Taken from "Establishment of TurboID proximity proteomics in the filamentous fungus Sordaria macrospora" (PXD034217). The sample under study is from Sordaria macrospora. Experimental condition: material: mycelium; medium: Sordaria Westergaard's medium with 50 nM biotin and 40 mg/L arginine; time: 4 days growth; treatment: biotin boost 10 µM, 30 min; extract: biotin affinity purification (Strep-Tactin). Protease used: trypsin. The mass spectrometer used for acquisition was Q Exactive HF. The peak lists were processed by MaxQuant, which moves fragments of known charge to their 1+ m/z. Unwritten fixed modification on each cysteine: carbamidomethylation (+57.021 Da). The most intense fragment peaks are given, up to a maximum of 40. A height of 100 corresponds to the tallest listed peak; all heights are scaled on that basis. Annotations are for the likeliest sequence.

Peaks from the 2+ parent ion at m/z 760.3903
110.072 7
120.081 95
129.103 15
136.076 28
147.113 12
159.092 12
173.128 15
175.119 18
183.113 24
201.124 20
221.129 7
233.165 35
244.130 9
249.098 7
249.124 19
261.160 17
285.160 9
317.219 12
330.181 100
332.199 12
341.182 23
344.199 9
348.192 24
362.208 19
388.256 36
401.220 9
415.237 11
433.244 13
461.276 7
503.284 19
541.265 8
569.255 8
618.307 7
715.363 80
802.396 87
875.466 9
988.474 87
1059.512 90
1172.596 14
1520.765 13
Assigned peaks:
ion	m/z
b3-H2O	330.181
Imm-F	120.081
y10	1059.512
y9	988.474
y8	802.396
y7	715.363
y4	388.256
internal FI-CO	233.165
b3	348.192
b2-H2O	183.113
b2	201.124
internal TFI	362.208
y5	503.284
internal TF	249.124
internal FI	261.160
y1-H2O	129.103
a2	173.128
y11	1172.596
internal TFIA	433.244
Imm-W	159.092
y1	147.113
internal FIA	332.199
y3	317.219
internal TFI-H2O	344.199
internal PDDAGI	569.255
y6	618.307
b4	461.276
internal TF-CO	221.129
Sequences that fit:
1) VTFIAWSPDDAGIK	confident, 99%
Formula: C71H106N16O21; Share of listed intensity explained: 86%; Cleavages seen: 11 of 13; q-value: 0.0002; Source protein: Cofilin (SMACR_12757, A0A8S9A0L3); Location: 76-89; Taxon: Sordaria macrospora